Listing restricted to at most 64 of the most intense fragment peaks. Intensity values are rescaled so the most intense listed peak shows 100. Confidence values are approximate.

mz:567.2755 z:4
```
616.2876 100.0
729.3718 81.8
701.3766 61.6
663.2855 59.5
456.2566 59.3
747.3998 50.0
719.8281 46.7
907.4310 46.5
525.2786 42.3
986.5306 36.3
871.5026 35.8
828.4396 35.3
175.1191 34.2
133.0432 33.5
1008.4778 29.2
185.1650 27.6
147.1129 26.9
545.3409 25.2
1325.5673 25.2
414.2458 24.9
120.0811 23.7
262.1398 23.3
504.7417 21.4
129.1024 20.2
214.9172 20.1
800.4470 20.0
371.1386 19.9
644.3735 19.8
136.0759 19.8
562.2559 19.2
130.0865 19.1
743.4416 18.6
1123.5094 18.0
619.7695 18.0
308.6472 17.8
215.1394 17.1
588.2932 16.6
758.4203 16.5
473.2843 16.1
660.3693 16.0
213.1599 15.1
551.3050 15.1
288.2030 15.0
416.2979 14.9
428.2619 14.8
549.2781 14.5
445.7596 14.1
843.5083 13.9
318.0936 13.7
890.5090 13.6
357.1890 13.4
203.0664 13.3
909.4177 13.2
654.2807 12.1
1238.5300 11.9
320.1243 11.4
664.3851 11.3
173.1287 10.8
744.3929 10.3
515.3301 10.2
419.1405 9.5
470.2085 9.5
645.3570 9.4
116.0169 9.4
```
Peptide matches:
1. REAVC[Carbamidomethyl]IVLSDDTC[Carbamidomethyl]SDEKIR [0.99]
PTMs: carbamidomethylation on C5 and carbamidomethylation on C13; Calculated monoisotopic mass: 2265.0729 Da; Precursor mass error: -0.0 ppm; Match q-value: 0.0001; Precursor neutral mass: 2265.073 Da; Order not shown by the fragments: R1-A3
Peaks accounted for: 175.1191 -> y1; 288.2030 -> y2; 416.2979 -> y3; 545.3409 -> y4; 660.3693 -> y5; 747.3998 -> y6; 907.4310 -> y7; 1008.4778 -> y8; 504.7417 -> y8++; 1123.5094 -> y9; 562.2559 -> y9++; 1238.5300 -> y10; 619.7695 -> y10++; 1325.5673 -> y11; 663.2855 -> y11++; 719.8281 -> y12++; 357.1890 -> b3; 456.2566 -> b4; 616.2876 -> b5; 308.6472 -> b5++; 729.3718 -> b6; 828.4396 -> b7; 654.2807 -> y11-H2O++; 428.2619 -> a4; 588.2932 -> a5; 701.3766 -> a6; 800.4470 -> a7; 185.1650 -> IV-CO internal; 203.0664 -> SD internal; 213.1599 -> IV internal; 318.0936 -> SDD internal; 419.1405 -> SDDT internal; 133.0432 -> C(cam) immonium

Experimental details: Experimental condition: material: SDS-PAGE gel band of immunoprecipitate; treatment: immunoprecipitation with monoclonal antibody; extract: antibody pull-down, in-gel digest. Proteolysis: trypsin. MS2 fragmentation method: HCD.